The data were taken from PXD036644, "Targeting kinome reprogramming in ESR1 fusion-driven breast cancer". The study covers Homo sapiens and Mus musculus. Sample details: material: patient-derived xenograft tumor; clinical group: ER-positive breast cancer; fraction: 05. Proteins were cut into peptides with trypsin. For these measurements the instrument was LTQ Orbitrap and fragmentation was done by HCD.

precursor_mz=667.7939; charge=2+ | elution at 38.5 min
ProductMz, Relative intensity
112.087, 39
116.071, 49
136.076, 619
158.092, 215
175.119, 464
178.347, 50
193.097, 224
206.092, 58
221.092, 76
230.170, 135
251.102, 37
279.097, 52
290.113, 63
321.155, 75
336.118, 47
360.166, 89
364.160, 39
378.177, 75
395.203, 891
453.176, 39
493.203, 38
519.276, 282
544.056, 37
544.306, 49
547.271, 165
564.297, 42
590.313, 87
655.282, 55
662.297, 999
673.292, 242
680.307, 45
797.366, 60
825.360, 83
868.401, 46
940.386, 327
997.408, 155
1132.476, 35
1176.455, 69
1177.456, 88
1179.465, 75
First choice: (tmt)-D(-h2o)GYDYDGYR (85%)
Chemical formula: C57[13C]4H80N13[15N]O20; Mass error: -3.4 ppm; Explained intensity: 85%; Observed mass: 1333.573 Da; Residues the ladder does not order: D1-Y3
Peak identities: 112.087 immonium R-NH3, 136.076 immonium Y, 158.092 y_1-NH3, 175.119 y_1, 193.097 internal GY-CO, 221.092 internal GY, 230.170 whole tag, 251.102 internal YD-CO, 279.097 internal YD, 321.155 y_2-NH3, 336.118 internal GYD, 378.177 y_3-NH3, 395.203 y_3, 493.203 y_4-NH3, 519.276 a_3, 547.271 b_3, 655.282 y_5-H2O, 662.297 b_4, 673.292 y_5, 797.366 a_5, 825.360 b_5, 940.386 b_6, 997.408 b_7